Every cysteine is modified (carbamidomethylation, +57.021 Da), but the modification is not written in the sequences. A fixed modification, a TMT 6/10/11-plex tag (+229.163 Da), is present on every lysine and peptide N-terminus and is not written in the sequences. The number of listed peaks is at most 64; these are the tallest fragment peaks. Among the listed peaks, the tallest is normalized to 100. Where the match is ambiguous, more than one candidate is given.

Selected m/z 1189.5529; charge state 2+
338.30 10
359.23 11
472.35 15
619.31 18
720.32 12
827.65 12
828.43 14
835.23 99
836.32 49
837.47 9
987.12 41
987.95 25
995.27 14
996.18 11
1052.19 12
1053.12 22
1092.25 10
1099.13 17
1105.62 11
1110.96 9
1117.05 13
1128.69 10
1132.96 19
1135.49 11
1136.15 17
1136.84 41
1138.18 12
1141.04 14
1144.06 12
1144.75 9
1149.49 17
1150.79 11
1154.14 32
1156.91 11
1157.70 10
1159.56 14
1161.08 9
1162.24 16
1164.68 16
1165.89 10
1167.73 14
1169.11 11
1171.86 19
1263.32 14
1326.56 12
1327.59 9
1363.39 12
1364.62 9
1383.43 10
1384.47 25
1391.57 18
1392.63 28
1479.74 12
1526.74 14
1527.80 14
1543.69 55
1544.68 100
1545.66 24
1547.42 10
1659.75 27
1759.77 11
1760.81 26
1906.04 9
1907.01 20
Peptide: ELFTDCGPLESSSLCDYR, 0.90
Mods: only the fixed ones; Precursor mass error: +6.0 ppm; Intensity explained: 36%; Cleavages seen: 10 of 17; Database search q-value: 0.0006; Source protein: H(+)/Cl(-) exchange transporter 3 (CLCN3, P51790); Organism: Homo sapiens
Assignments:
338.30  y2
359.23  b1
472.35  b2
619.31  b3
720.32  b4
835.23  b5
836.32  b5 M+1
987.12  y8
987.95  y8 M+1
995.27  b6
996.18  b6 M+1
1149.49  b8
1326.56  y11
1327.59  y11 M+1
1383.43  y12
1391.57  b10
1543.69  y13
1759.77  y15

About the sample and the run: Biological source: Homo sapiens. Experimental condition: run type: fraction series; material: hiPSC-derived pancreatic endocrine cells and adult pancreatic islets (mixed in TMT pool); extract: basic pH reversed-phase peptide fraction. Proteins were proteolysed with trypsin. These are CID spectra acquired on Orbitrap Fusion. Low-resolution MS/MS; allow 0.5 m/z on fragment masses.